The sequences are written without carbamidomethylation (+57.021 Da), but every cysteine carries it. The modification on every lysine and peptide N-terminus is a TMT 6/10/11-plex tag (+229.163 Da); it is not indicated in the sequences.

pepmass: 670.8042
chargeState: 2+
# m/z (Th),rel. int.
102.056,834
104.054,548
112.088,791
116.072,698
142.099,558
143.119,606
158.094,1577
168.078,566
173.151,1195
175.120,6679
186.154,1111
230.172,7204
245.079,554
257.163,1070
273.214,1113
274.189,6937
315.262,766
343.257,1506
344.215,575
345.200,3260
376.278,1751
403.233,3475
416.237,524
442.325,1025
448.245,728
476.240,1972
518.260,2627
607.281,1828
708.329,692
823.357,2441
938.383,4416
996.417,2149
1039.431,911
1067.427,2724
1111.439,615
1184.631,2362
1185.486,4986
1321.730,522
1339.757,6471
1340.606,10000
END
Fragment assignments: 102.06 = Imm-E, 104.05 = Imm-M, 112.09 = Imm-R-17, 158.09 = y1-17, 175.12 = y1, 230.17 = cleaved tag, 245.08 = DE internal, 257.16 = y2-17, 274.19 = y2, 345.20 = b1, 403.23 = y3, 448.25 = a2, 476.24 = b2, 518.26 = y4, 607.28 = b3, 708.33 = b4, 823.36 = b5, 938.38 = b6, 996.42 = y8, 1039.43 = a7, 1067.43 = b7, 1340.61 = prec
Rank 1: DMMTDDEVR (0.99)
Modifications: only the fixed ones | Chemical formula: C50[13C]4H90N13[15N]O21S2 | Intensity explained: 70% | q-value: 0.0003 | Termini: one end was not made by the enzyme

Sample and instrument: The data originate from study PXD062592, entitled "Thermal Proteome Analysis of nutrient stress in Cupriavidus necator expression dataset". The analysed material came from Cupriavidus necator H16. Recorded for this sample: strain: H16; material: cells. Proteins were subjected to digestion with trypsin. MS instrument: Q Exactive. Peaks come from MaxQuant's processed lists, in which most multiply charged fragments are given as 1+.